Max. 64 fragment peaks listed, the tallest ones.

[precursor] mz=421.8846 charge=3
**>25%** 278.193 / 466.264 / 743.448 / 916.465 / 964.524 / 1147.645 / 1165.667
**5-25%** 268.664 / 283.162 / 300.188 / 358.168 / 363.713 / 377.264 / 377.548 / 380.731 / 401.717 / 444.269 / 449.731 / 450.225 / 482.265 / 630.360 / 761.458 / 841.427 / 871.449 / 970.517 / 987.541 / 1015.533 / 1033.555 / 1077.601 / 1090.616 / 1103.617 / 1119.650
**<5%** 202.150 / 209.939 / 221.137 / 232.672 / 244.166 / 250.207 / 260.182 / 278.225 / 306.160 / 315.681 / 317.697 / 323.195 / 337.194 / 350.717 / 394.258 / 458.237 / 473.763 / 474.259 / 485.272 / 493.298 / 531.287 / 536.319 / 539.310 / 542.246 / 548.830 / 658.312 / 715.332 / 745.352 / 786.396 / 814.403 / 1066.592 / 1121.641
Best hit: S(+79.97)K(+4.03)GR(+6.02)DHENVK(+4.03) - near certain
Calculated monoisotopic mass: 1262.6316 Da | Intensity explained: 21% | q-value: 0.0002 | Taxon: Homo sapiens | Precursor neutral mass: 1262.632 Da
Peaks accounted for:
* 202.150 = b2-H3PO4
* 250.207 = y2
* 268.664 = b5-H3PO4 2+
* 315.681 = y5 2+
* 337.194 = b6-H3PO4 2+
* 401.717 = b7-H3PO4 2+
* 473.763 = y8-H2O 2+
* 474.259 = y8-NH3 2+
* 493.298 = y4
* 536.319 = b5-H3PO4
* 548.830 = y9 2+
* 630.360 = y5
* 916.465 = b8-H3PO4
* 964.524 = y8
* 1015.533 = b9-H3PO4

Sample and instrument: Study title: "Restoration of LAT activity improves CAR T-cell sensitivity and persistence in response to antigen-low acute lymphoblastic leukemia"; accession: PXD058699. This sample is of Homo sapiens origin. The protease here was trypsin. Acquisition instrument: Q Exactive HF-X. The software merged each recognised isotope cluster into one peak at charge 1.